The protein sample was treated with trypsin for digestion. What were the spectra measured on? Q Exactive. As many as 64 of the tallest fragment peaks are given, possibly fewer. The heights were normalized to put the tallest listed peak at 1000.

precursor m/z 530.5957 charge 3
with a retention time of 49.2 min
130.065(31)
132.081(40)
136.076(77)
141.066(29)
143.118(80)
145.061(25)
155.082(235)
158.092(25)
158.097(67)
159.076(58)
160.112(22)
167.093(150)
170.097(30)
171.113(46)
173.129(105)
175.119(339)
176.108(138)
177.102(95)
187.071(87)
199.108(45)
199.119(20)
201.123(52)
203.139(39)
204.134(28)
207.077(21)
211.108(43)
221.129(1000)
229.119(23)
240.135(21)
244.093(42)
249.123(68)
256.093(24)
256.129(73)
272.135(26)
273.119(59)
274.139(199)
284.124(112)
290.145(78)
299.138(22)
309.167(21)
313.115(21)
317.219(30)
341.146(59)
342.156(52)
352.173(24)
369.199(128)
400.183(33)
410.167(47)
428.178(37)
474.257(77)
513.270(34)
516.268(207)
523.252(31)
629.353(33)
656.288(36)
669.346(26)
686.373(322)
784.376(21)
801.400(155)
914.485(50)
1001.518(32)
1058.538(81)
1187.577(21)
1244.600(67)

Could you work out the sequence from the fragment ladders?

Precursor m/z 530.5957, charge 3+, neutral mass 1588.765 Da.

Beginning at water plus a proton (19.018), read the y ions from the C-terminus:
y1 175.119: +156.101 = R
y2 369.199: +194.080 = H(+57.02)
y3 516.268: +147.069 = F
y4 629.353: +113.085 = L/I
y5 686.373: +57.020 = G
y6 801.400: +115.027 = D
y7 914.485: +113.085 = L/I
y8 1001.518: +87.033 = S
y9 1058.538: +57.020 = G
y10 1187.577: +129.039 = E
y11 1244.600: +57.023 = G
Interval from the last y ion to the full peptide (MH+): 345.17 = a gap (residues unknown)

What the steps support is <345.17>GEGSLDGLFH[Carbamidomethyl]R; they leave the rest open. Each L may be isoleucine.

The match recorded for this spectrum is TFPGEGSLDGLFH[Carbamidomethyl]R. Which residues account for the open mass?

- TFP: calculated 345.169, observed 345.17
Peptide mass: 1588.763 Da (calculated).

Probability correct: 0.90
What each peak is:
m/z 143.118: GL-CO internal
m/z 145.061: GS internal
m/z 155.082: PG internal
m/z 158.092: y1-NH3
m/z 159.076: GE-CO internal
m/z 171.113: GL internal
m/z 173.129: SL-CO internal
m/z 175.119: y1
m/z 187.071: GE internal
m/z 201.123: SL internal
m/z 221.129: a2
m/z 229.119: LD internal
m/z 244.093: GEG internal
m/z 249.123: b2
m/z 284.124: PGE internal
m/z 341.146: PGEG internal
m/z 342.156: FH[Carbamidomethyl] internal
m/z 352.173: y2-NH3
m/z 369.199: y2
m/z 428.178: PGEGS internal
m/z 516.268: y3
m/z 629.353: y4
m/z 669.346: y5-NH3
m/z 686.373: y5
m/z 784.376: y6-NH3
m/z 801.400: y6
m/z 914.485: y7
m/z 1001.518: y8
m/z 1058.538: y9
m/z 1187.577: y10
m/z 1244.600: y11